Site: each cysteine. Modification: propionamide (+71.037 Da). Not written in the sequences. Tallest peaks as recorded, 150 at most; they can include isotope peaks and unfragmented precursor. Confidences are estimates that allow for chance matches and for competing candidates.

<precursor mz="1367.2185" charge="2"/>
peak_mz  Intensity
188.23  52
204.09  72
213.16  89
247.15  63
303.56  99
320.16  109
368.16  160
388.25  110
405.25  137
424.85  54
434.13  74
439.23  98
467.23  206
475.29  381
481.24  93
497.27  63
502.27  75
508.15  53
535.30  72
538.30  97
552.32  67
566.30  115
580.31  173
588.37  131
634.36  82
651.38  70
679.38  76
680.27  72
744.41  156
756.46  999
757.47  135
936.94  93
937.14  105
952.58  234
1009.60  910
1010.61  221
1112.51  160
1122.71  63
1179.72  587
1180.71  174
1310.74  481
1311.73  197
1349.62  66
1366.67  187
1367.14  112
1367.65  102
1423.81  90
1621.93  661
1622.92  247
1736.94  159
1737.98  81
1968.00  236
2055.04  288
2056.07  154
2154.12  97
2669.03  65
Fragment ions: y4 388.25 | y5 475.29 | y6 588.37 | y8 756.46 | y10 952.58 | y11 1009.60 | y13 1179.72 | y14 1310.74 | y15 1423.81 | y17 1621.93 | y18 1736.94 | y20 1968.00 | y21 2055.04 | y22 2154.12 | b2 213.16 | b5 580.31 | b6 679.38 | b10 1112.51 | a5 552.32 | a6 651.38 | int FV 247.15 | int VGY 320.16 | int GYF 368.16 | int SGCD 434.13 | int VGYF 467.23 | int PAISGA 497.27 | y8 iso1 757.47 | y11 iso1 1010.61
Putative peptide: IVGYFVSGCDPTIMGIGPVPAISGALK
Confidence in the match: very strong
Alternative assignments: none found
Error: -2.1 ppm
Bond coverage: 15 of 26
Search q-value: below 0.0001
Protein: 3-ketoacyl-CoA thiolase, mitochondrial (ACAA2, Q3T0R7)
Location: 279-305
Protein's organism: Bos taurus
Order not shown by the fragments: I1-V2, G3-F5, G8-C9, P11-T12, G15-I16, P18-V19, P20-A21, G24-K27

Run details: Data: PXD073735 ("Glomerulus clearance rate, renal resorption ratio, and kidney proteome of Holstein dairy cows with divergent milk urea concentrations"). The material is from Bos taurus. Sample conditions: strain: German Holstein; material: kidney cortex and medulla; medium: total mixed ration, 15% crude protein. The peptides come from proteins digested with trypsin. Run on Q Exactive HF.